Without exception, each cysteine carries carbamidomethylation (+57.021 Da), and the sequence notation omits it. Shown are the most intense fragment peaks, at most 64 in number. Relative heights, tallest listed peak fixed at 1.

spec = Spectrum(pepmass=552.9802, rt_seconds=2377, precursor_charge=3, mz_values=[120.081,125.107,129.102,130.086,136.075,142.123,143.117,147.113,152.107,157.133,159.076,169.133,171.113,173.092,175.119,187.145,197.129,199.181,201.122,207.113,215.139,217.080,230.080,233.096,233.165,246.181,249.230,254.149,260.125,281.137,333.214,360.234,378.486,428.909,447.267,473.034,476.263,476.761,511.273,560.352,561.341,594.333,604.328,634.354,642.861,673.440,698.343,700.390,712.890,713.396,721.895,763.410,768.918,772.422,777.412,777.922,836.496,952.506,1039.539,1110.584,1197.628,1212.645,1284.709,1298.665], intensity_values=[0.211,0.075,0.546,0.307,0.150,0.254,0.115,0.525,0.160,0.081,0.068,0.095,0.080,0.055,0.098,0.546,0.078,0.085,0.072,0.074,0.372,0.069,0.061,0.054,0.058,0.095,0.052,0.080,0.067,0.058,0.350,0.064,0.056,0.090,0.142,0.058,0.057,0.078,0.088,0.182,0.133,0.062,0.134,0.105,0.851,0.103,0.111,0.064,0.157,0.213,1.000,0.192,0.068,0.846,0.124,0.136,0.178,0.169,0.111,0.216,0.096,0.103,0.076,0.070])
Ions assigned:
* 147.113 = y1
* 246.181 = y2
* 333.214 = y3
* 594.333 = y10++
* 1284.709 = y11
* 642.861 = y11++
* 721.895 = y13++
* 772.422 = y14++
* 215.139 = b2
* 129.102 = y1-H2O
* 130.086 = y1-NH3
* 634.354 = y11-NH3++
* 712.890 = y13-H2O++
* 763.410 = y14-H2O++
* 197.129 = b2-H2O
* 254.149 = b3-H2O
* 187.145 = a2
* 159.076 = internal-TG
* 260.125 = internal-TGT
* 713.396 = y13-H2O++ iso1
Hits:
* LTGTPLDREIIDSVK [99%]
Molecular formula: C72H125N19O25 | Cleavages seen: 7 of 14 | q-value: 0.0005 | Protein match: Glycerol-3-phosphate dehydrogenase (ANACAC_02755, B0MGN6) | Position in protein: 37-51 | Organism: Anaerostipes caccae | Observed mass: 1655.919 Da | Order not fixed by the main ion series: G3-T4, L6-D12

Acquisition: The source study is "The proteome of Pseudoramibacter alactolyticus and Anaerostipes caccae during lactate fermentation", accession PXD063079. Organisms in this study: Anaerostipes caccae and Pseudoramibacter alactolyticus. The sample: material: cells; time: mid-exponential phase. The protein sample was treated with trypsin for digestion. Data were collected with HCD fragmentation on Q Exactive.